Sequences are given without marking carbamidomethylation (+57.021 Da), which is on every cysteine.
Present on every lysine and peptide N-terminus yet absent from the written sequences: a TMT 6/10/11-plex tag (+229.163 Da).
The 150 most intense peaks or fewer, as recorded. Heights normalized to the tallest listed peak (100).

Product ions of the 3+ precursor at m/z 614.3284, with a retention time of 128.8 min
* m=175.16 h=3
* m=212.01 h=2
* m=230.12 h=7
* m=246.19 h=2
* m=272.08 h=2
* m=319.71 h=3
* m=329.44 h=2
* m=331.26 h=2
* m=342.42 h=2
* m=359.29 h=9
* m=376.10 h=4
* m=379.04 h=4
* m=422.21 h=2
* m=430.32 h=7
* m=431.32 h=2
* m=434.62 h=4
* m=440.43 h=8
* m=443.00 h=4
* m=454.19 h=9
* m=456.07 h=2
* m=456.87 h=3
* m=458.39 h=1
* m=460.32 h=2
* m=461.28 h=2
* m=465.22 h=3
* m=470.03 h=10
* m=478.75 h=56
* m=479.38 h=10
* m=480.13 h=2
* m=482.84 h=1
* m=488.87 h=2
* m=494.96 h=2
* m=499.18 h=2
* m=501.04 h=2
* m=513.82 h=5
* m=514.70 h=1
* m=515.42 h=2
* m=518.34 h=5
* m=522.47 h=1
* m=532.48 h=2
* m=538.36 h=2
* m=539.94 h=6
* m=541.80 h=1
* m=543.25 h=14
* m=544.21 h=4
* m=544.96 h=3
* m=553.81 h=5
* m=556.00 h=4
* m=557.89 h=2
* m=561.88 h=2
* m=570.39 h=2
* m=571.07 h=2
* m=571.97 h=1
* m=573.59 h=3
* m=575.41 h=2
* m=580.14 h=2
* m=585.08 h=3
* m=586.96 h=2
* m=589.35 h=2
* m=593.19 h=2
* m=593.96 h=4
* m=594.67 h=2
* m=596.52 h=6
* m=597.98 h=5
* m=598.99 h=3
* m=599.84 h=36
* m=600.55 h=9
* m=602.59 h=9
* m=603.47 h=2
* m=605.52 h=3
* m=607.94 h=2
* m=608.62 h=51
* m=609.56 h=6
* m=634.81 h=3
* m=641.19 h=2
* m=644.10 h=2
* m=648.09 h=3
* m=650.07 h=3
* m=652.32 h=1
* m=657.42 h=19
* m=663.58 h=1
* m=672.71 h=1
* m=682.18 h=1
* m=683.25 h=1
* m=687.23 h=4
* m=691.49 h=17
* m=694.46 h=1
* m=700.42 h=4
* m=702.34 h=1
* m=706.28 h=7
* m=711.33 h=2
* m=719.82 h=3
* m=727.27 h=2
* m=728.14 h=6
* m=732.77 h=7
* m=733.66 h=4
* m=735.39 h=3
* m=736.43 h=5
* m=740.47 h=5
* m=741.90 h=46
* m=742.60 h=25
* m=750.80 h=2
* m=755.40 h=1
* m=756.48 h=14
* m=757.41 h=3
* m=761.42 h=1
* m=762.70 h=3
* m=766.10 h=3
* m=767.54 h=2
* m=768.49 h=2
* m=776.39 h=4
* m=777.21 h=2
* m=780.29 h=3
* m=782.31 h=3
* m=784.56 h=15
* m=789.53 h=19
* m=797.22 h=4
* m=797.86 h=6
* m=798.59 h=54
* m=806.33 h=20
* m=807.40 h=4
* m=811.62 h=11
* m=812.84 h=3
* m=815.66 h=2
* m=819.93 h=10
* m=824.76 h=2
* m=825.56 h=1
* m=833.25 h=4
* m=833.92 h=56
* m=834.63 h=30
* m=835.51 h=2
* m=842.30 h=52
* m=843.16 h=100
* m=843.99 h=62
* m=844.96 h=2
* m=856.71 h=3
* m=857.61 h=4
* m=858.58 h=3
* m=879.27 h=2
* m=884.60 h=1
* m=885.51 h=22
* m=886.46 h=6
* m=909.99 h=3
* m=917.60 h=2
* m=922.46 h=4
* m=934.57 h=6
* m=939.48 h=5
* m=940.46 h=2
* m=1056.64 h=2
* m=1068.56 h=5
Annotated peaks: b13^2+ at 833.92 | b12^2+ at 798.59 | prec-18^3+ at 608.62 | y13^2+ or b11^2+ at 741.90 | y7 at 806.33 | b4 at 657.42 | b12-18^2+ or y7-17 at 789.53 | b10^2+ at 691.49 | b3 or y9^2+ at 543.25 | b5 at 756.48 | b6^2+ at 454.19 | y3 or b1 at 359.29 | b2 at 430.32 | y8 at 934.57 | y7 isotope at 807.40 | b5 isotope at 757.41 | y6 at 735.39 | y1 at 175.16 | y2 at 246.19 | b2 isotope at 431.32
Peptide: EAINVEQAFQTIAR with a sodium ion in place of a proton (+21.982 Da); the site is not settled
P(correct): 90%

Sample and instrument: Origin (species): Homo sapiens. The proteins were cleaved with trypsin. Recorded with CID fragmentation (instrument: Orbitrap Fusion Lumos). MS2 resolution: low (0.5 m/z tolerance).